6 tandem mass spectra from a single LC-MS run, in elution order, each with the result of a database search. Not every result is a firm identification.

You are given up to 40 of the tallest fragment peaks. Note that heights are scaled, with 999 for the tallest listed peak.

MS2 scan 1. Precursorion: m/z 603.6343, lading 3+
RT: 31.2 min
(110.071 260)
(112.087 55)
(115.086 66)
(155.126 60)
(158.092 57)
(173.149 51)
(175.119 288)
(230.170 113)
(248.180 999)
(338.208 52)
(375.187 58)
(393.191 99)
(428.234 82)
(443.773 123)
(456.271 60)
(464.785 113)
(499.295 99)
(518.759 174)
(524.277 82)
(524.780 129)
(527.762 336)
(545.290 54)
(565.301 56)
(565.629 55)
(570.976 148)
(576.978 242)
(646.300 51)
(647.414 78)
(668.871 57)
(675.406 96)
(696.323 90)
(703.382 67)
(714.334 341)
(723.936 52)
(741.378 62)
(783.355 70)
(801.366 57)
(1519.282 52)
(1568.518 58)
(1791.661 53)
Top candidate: unidentified

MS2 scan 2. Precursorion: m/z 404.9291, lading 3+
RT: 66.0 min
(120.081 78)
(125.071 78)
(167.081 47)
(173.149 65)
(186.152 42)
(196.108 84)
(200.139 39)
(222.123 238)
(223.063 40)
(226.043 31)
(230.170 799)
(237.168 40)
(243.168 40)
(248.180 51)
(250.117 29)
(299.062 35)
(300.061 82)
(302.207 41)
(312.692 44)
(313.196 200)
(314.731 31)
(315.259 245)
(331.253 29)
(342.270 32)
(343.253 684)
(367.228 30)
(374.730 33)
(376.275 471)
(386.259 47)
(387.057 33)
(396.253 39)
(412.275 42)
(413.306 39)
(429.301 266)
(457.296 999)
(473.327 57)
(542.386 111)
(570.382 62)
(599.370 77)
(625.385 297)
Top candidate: (tmt)-LGTAAPPK(tmt)
Assignment confidence: very weak
Close rivals: -
Labelled peaks: 230.170 intact tag; 237.168 y2++; 315.259 a1; 343.253 b1; 376.275 y1; 473.327 y2; 570.382 y3; 625.385 b5-H2O

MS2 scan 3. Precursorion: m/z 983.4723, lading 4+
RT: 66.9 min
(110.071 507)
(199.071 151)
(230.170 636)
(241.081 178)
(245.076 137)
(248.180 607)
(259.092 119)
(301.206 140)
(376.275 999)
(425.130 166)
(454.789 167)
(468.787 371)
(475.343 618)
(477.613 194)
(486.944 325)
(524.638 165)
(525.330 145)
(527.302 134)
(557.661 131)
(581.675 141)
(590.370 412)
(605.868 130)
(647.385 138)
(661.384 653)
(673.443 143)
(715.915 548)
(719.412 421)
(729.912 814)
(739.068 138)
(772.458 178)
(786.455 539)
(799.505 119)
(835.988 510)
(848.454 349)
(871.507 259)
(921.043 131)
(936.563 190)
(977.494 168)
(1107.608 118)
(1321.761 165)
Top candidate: unknown

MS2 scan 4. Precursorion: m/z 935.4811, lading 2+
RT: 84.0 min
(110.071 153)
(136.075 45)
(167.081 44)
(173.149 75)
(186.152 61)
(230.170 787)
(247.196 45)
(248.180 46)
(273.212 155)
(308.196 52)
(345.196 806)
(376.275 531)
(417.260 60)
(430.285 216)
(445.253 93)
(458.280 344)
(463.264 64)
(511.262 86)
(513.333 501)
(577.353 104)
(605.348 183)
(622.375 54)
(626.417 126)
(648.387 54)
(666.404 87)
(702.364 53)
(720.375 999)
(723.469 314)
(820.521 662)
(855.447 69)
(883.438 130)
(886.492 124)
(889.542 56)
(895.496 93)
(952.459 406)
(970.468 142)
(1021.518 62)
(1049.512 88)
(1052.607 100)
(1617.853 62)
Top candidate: (tmt)-DLFDYS(ph)PPLHK(tmt)
Assignment confidence: very strong
Close rivals: -
Modifications: a TMT 6/10/11-plex tag on the N-terminus, phosphorylation on S6 and a TMT 6/10/11-plex tag on K11
Labelled peaks: 110.071 imm(H); 136.075 imm(Y); 230.170 intact tag; 308.196 int. PPL; 345.196 b1; 376.275 y1; 430.285 a2; 445.253 int. PPLH; 458.280 b2; 513.333 y2; 577.353 a3; 605.348 b3; 626.417 y3; 702.364 b4-H2O; 720.375 b4; 723.469 y4; 820.521 y5; 855.447 a5; 883.438 b5; 886.492 parent-H3PO4++; 889.542 y6-H3PO4; 952.459 b6-H3PO4; 1049.512 b7-H3PO4; 1052.607 y7-H3PO4

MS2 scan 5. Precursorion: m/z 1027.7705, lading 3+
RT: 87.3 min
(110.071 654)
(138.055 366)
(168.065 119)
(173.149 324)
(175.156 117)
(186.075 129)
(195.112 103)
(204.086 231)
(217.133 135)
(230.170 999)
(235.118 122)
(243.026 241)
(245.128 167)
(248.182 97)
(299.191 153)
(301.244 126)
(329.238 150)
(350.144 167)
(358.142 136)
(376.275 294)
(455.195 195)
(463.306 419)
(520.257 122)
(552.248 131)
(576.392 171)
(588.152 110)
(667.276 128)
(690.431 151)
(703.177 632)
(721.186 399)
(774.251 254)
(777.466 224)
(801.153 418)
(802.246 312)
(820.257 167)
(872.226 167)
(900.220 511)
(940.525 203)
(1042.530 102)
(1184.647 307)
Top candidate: not identified

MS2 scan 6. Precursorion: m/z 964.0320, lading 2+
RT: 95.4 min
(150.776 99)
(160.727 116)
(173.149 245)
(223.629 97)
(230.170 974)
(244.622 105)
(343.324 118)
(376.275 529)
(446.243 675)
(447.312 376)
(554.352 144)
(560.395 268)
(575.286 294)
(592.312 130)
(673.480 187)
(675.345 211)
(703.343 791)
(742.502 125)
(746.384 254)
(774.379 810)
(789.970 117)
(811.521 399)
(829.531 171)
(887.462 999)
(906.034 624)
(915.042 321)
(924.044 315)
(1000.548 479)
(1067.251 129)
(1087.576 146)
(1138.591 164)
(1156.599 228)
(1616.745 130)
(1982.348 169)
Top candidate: (tmt)-TDEQALLSS(ph)ILAK(tmt)
Assignment confidence: very strong
Close rivals: -
Modifications: a TMT 6/10/11-plex tag on the N-terminus, phosphorylation on S9 and a TMT 6/10/11-plex tag on K13; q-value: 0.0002
Labelled peaks: 230.170 intact tag; 376.275 y1; 446.243 b2; 447.312 y2; 560.395 y3; 575.286 b3; 673.480 y4; 675.345 a4; 703.343 b4; 742.502 y5-H3PO4; 746.384 a5; 774.379 b5; 829.531 y6-H3PO4; 887.462 b6; 915.042 parent-H3PO4++; 1000.548 b7; 1087.576 b8; 1156.599 b9-H3PO4

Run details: Species of origin: Homo sapiens. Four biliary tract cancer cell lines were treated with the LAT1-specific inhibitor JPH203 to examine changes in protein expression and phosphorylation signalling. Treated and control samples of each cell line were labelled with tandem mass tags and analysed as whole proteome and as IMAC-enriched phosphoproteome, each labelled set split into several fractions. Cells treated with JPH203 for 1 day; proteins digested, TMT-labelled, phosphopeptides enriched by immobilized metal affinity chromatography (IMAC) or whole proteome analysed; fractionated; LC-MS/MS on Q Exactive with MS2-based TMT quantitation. Recorded for this sample: strain: HuCCT1; material: biliary tract cancer cells; extract: IMAC phosphopeptide enrichment. Enzyme: trypsin. The instrument used was Q Exactive.